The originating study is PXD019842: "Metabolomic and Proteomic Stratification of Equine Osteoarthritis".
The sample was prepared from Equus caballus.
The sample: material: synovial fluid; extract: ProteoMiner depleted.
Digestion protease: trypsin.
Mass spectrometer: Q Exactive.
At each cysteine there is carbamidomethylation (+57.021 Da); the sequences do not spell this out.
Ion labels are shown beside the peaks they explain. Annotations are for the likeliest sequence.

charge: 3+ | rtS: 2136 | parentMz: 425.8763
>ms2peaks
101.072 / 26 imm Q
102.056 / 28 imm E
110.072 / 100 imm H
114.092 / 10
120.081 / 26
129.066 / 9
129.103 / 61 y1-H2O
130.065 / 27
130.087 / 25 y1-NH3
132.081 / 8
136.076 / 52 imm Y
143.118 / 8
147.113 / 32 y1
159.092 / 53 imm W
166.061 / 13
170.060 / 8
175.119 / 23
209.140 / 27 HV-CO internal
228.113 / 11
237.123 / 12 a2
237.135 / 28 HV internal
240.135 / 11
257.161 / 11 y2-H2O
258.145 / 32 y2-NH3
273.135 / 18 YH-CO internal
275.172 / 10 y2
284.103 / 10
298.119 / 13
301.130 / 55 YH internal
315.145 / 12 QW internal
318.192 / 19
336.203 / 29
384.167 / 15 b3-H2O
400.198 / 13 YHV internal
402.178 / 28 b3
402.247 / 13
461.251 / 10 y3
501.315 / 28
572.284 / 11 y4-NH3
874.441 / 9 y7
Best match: TYHVGEQWQK
Estimated confidence: fairly high, 90%
Molecular formula: C58H82N16O17; Theoretical neutral mass: 1274.6044 Da; Share of listed intensity explained: 71%; Bonds covered: 4 of 9; Protein match: Fibronectin (FN1, Q28377); Location: 2392-2401; Neutral mass: 1274.607 Da; Order taken from the database: T1-H3, V4-Q7